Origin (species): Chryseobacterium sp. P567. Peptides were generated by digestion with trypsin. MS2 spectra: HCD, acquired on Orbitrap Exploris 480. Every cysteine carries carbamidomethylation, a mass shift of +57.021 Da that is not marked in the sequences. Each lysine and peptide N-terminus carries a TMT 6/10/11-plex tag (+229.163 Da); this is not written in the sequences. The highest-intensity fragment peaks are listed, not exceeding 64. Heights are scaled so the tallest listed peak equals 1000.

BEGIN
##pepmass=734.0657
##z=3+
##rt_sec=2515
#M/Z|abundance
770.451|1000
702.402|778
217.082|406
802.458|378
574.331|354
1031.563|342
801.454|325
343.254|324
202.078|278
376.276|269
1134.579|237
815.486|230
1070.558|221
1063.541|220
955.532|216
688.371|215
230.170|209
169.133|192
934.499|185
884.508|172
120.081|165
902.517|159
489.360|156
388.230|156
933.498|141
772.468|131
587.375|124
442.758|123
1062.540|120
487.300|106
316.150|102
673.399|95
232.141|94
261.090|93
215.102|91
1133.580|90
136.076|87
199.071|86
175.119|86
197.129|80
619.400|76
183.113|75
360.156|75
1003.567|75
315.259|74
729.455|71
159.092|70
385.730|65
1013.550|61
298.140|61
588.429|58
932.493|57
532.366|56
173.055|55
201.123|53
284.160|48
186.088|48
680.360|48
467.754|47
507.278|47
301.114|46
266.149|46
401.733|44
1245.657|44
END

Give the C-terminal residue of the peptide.
Arginine, written R.

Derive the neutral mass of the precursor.
2199.175 Da, found by subtracting 1.00728 from the m/z and multiplying the difference by 3.

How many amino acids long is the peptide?
Length: 19 residues.

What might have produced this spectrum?
LPFDLSEVDGQPVSVGVGR, 99%

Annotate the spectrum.
175.119 y1, 232.141 y2, 388.230 y4, 487.300 y5, 574.331 y6, 673.399 y7, 770.451 y8, 385.730 y8++, 955.532 y10, 1070.558 y11, 343.254 b1, 587.375 b3, 702.402 b4, 815.486 b5, 902.517 b6, 1031.563 b7, 1245.657 b9, 884.508 b6-H2O, 1013.550 b7-H2O, 315.259 a1, 1003.567 a7, 169.133 internal PV-CO, 173.055 internal DG, 183.113 internal LS-H2O, 186.088 internal GQ, 197.129 internal PV, 199.071 internal SE-H2O, 201.123 internal LS, 215.102 internal VD, 217.082 internal SE, 266.149 internal PVS-H2O, 284.160 internal PVS, 298.140 internal DLS-H2O, 301.114 internal DGQ, 316.150 internal DLS, 360.156 internal PFD, 120.081 imm F, 230.170 intact tag

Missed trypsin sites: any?
None present.

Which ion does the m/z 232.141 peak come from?
m/z 232.141 represents y2, namely the last 2 residues (GR), charge 1+.